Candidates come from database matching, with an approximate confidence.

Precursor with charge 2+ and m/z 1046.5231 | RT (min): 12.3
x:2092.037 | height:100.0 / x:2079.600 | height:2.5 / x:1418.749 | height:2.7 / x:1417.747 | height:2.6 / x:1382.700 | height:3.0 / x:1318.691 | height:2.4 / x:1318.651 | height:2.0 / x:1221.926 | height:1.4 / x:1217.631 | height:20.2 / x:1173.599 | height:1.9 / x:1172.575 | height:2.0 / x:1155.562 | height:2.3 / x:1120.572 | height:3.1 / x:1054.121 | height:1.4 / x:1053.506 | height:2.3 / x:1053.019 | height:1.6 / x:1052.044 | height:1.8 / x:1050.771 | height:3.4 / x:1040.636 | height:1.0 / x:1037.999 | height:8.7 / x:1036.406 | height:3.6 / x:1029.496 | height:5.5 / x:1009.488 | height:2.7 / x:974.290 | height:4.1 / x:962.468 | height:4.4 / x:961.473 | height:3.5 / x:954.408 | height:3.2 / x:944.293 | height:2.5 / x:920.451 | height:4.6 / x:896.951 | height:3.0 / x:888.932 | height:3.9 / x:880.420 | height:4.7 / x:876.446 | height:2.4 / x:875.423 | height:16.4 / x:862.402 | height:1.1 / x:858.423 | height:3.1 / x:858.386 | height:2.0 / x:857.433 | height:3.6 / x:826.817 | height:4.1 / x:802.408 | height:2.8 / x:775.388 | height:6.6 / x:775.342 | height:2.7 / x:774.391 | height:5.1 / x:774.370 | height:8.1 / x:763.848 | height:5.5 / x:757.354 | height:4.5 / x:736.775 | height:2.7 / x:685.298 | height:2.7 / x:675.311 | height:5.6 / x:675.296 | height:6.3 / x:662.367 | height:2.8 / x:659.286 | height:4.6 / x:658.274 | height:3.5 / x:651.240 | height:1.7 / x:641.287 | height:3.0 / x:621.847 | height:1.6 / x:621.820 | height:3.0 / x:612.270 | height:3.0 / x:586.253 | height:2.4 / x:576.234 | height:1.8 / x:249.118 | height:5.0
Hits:
1. VAEFNNVTPLSEEEVTSVK, 0.90
Elemental formula: C91H146N22O34 | Matched intensity: 62% | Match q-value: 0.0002 | From protein: Microtubule-associated protein 4 (Map4, P27546) | Species: Mus musculus | Observed mass: 2091.032 Da | Order not fixed by the main ion series: V1-A2, F4-N6, L10-S11, E14-K19
Peak labels:
ion	m/z
y6	662.367
y8	920.451
y10	1120.572
y11	1217.631
y12	1318.691
y13	1417.747
y16++	896.951
y17++	961.473
b6	675.311
b7	774.370
b8	875.423
b11	1172.575
y7-NH3	774.391
b6-NH3	658.274
b7-NH3	757.354
b8-NH3	858.386
b11-NH3	1155.562
p-NH3++	1037.999
p	2092.037
int(PLSEEE)	685.298
y13 iso1	1418.749

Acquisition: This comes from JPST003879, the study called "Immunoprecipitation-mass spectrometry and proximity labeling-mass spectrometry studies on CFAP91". Sample source (organism): Mus musculus. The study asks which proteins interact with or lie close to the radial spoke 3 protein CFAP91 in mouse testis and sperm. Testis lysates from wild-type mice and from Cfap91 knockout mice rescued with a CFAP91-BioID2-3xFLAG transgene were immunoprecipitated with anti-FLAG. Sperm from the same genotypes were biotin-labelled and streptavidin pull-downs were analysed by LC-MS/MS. Sample details: method: nanoLC-MS/MS, timsTOF Pro. The proteins underwent trypsin digestion.